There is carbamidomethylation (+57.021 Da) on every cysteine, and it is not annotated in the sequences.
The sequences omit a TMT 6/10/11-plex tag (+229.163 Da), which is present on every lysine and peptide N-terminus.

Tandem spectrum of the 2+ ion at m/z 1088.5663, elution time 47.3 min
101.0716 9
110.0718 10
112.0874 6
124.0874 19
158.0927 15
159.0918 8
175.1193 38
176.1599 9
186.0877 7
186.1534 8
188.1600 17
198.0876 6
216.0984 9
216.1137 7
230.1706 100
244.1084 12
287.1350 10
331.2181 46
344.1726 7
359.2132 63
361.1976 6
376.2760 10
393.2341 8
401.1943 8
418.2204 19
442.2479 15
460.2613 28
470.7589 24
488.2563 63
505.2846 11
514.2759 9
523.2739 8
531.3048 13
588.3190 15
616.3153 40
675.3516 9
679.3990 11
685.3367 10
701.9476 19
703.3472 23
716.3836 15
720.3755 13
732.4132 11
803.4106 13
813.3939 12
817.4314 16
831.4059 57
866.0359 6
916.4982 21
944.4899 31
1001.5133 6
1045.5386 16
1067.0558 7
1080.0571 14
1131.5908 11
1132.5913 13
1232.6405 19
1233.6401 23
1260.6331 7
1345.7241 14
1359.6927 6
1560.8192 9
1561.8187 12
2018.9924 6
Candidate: EEQSQITSQVTGQIGWR
Assignment confidence: 99%
Alternative assignments: none
PTMs: only the fixed ones
Molecular formula: C90[13C]4H151N26[15N]O32
Calculated mass: 2175.1123 Da
Matched intensity: 80%
Bond coverage: 14 of 16
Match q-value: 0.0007
Protein match: AP-2 complex subunit mu (Ap2m1, P84091)
Protein positions: 146-162
Neutral mass: 2175.118 Da
Order not shown by the fragments: S8-Q9, G12-Q13
Peak identities:
101.0716 9 Imm-Q
110.0718 10 unknown
112.0874 6 Imm-R-17
124.0874 19 unknown
158.0927 15 y1-17
159.0918 8 Imm-W
175.1193 38 y1
176.1599 9 unknown
186.0877 7 int GQ
186.1534 8 unknown
188.1600 17 unknown
198.0876 6 int QS-18
216.0984 9 int QS
216.1137 7 int GW-28
230.1706 100 tag ion
244.1084 12 int GW
287.1350 10 int TGQ
331.2181 46 a1
344.1726 7 y2-17
359.2132 63 b1
361.1976 6 y2
376.2760 10 unknown
393.2341 8 unknown
401.1943 8 y3-17
418.2204 19 y3
442.2479 15 unknown
460.2613 28 a2
470.7589 24 unknown
488.2563 63 b2
505.2846 11 unknown
514.2759 9 y4-17
523.2739 8 unknown
531.3048 13 y4
588.3190 15 a3
616.3153 40 b3
675.3516 9 a4
679.3990 11 unknown
685.3367 10 b4-18
701.9476 19 unknown
703.3472 23 b4
716.3836 15 y6
720.3755 13 unknown
732.4132 11 unknown
803.4106 13 a5
813.3939 12 b5-18
817.4314 16 y7
831.4059 57 b5
866.0359 6 unknown
916.4982 21 y8
944.4899 31 b6
1001.5133 6 unknown
1045.5386 16 b7
1067.0558 7 unknown
1080.0571 14 precursor-17^2
1131.5908 11 y10
1132.5913 13 y10 isotope
1232.6405 19 y11
1233.6401 23 y11 isotope
1260.6331 7 b9
1345.7241 14 y12
1359.6927 6 b10
1560.8192 9 y14
1561.8187 12 y14 isotope
2018.9924 6 unknown

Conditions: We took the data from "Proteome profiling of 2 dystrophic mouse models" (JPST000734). In terms of species, the sample is from Mus musculus. The sample: strain: C57BL/6 background; material: tibialis anterior muscle; health: mixed: healthy and Duchenne muscular dystrophy models; time: 16 weeks of age; multiplexed genotypes: wild type, mdx, mdx52 (3 mice each); fraction: IEF fraction 43. Protein digestion was performed with trypsin. Tandem mass spectra were obtained on Q Exactive by means of HCD fragmentation.